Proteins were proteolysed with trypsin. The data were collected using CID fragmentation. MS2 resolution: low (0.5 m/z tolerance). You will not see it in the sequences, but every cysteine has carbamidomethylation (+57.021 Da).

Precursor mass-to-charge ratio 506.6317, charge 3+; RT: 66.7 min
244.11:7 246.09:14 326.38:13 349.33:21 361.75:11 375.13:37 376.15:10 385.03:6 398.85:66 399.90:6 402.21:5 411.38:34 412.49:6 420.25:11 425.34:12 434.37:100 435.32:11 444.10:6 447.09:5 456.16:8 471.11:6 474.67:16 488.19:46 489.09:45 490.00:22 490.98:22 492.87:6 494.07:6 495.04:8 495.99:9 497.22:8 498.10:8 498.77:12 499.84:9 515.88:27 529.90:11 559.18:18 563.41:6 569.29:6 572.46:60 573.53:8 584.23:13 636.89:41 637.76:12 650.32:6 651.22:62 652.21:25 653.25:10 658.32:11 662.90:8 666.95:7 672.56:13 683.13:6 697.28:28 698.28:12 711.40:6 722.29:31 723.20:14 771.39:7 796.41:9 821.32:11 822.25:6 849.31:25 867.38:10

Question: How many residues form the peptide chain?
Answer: 14 amino acid residues.

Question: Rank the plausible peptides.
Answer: RTVGGLIVAYLEAR [99%]

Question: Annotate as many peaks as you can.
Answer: {"246.09": "y2", "349.33": "b7++", "361.75": "y6++", "375.13": "y3", "376.15": "y3 M+1", "398.85": "b8++", "402.21": "y7-H2O++", "411.38": "y7++", "425.34": "b9-H2O++", "434.37": "b9++", "488.19": "y4", "515.88": "b10++", "563.41": "b11-H2O++", "572.46": "b11++", "584.23": "b6", "636.89": "b12++", "651.22": "y5", "652.21": "y5 M+1", "672.56": "b13++ or y13-H2O++", "697.28": "b7", "698.28": "b7 M+1", "722.29": "y6", "723.20": "y6 M+1", "796.41": "b8", "821.32": "y7", "822.25": "y7 M+1", "867.38": "b9"}